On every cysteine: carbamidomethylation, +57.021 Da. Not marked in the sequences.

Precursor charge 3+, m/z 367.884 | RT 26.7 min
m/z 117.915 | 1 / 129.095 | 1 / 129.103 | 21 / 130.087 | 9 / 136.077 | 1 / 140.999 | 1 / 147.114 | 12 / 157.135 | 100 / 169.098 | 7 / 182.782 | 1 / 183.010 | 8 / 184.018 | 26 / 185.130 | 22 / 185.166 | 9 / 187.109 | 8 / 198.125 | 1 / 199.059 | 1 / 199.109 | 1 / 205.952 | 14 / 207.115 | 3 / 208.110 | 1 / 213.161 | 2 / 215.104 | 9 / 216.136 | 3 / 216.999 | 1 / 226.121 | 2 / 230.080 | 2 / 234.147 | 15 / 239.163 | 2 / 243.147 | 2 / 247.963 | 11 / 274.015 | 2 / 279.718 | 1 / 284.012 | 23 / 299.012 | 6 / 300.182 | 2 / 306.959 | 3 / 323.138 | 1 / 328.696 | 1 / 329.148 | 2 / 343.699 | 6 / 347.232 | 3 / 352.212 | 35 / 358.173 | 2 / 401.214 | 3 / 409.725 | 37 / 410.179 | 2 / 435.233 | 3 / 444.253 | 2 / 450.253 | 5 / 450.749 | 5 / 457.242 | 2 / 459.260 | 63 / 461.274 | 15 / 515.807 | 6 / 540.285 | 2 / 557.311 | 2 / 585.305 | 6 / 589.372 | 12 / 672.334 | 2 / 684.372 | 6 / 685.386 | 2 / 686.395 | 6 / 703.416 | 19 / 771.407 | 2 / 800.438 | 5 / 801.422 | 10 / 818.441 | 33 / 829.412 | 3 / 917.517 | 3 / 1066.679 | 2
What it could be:
1. AIVDNKNLSK [confident, 99%]
PTMs: none; Share of listed intensity explained: 76%; Source protein: DEP domain-containing protein 7 (DEPDC7, Q96QD5); Residues: 393-402; Organism: Homo sapiens
Fragment annotation: y1+ at 147.114 | y2+ at 234.147 | y3+ at 347.232 | y4+ at 461.274 | y5+ at 589.372 | y6+ at 703.416 | y6++ at 352.212 | y7+ at 818.441 | y7++ at 409.725 | y8+ at 917.517 | y8++ at 459.260 | y9++ at 515.807 | b2+ at 185.130 | y1-H2O+ at 129.103 | y1-NH3+ at 130.087 | y2-H2O+ at 216.136 | y4-NH3+ at 444.253 | y6-NH3+ at 686.395 | y6-NH3++ at 343.699 | y7-H2O+ at 800.438 | y7-NH3+ at 801.422 | y7-NH3++ at 401.214 | y8-H2O++ at 450.253 | y8-NH3++ at 450.749 | a2+ at 157.135 | IV-CO internal at 185.166 | VD-CO internal at 187.109 | IV internal at 213.161 | VD internal at 215.104 | DN internal at 230.080 | NK internal at 243.147 | VDN internal at 329.148 | DNK internal at 358.173 | VDNK internal at 457.242

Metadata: Organism: Homo sapiens. Protease used: trypsin. Fragmentation: HCD.